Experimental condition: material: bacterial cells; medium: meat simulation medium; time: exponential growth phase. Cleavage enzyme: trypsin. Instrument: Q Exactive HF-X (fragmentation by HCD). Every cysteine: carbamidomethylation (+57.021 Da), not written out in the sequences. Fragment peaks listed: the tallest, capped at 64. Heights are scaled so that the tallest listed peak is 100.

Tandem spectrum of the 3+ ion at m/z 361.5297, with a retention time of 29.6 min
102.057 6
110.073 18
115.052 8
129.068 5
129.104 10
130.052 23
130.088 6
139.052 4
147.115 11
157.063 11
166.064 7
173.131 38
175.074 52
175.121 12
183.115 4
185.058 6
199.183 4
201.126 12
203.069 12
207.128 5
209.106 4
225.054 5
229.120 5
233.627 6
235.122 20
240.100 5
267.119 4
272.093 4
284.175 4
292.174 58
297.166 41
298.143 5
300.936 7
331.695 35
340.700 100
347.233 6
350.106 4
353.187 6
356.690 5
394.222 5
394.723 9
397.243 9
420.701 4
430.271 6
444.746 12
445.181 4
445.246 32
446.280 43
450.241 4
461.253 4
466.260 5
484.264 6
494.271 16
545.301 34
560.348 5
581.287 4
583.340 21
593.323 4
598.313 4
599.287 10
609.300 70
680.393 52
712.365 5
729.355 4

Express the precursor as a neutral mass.
Result 1081.567 Da; calc: (m/z − 1.00728) × 3.

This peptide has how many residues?
Length: 10 residues.

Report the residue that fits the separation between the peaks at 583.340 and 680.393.
gap=97.053; residue=proline (P); residue mass=97.053

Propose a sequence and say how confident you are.
  DSSIPHGTIR - 99%

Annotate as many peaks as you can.
175.121: y1
446.280: y4
583.340: y5
292.174: y5^2+
680.393: y6
340.700: y6^2+
397.243: y7^2+
203.069: b2
331.695: y6-H2O^2+
185.058: b2-H2O
272.093: b3-H2O
175.074: a2
173.131: internal SI-CO
183.115: internal SI-H2O
201.126: internal SI
207.128: internal PH-CO
235.122: internal PH
110.073: imm(H)